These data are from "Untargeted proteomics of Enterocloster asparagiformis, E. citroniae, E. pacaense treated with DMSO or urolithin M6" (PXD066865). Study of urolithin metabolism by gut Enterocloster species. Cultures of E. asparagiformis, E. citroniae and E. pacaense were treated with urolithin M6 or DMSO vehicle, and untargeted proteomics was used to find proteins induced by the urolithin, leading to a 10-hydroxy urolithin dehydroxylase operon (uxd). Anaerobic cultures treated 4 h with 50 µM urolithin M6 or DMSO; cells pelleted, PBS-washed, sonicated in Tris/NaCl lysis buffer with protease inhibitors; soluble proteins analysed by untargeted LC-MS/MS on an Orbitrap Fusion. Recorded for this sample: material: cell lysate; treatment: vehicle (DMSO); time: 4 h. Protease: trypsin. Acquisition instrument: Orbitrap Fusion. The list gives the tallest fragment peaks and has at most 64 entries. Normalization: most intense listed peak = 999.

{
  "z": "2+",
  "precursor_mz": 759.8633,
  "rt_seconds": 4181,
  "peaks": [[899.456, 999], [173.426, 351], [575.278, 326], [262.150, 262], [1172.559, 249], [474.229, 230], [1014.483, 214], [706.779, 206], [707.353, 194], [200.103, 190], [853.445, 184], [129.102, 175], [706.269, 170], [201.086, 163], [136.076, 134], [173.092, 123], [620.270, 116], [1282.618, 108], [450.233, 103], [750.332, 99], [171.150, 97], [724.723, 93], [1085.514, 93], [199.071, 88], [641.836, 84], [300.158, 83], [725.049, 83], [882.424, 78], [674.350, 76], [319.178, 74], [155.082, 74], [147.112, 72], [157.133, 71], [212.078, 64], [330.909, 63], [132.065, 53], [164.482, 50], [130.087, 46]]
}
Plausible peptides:
* GAAFSADPQVTPDSR	99%
Modified residues: none; Theoretical neutral mass: 1517.7110 Da; Cleavages seen: 9 of 14; From protein: DnaD domain protein (CLOSTASPAR_02243, C0CZ16); Taxon: [Clostridium] asparagiforme
Assignments: 899.46 -> y8, 575.28 -> y5, 262.15 -> y2, 1172.56 -> y11, 474.23 -> y4, 1014.48 -> y9, 200.10 -> b3, 620.27 -> b7, 450.23 -> y8(2+), 1085.51 -> y10, 882.42 -> y8-17, 674.35 -> y6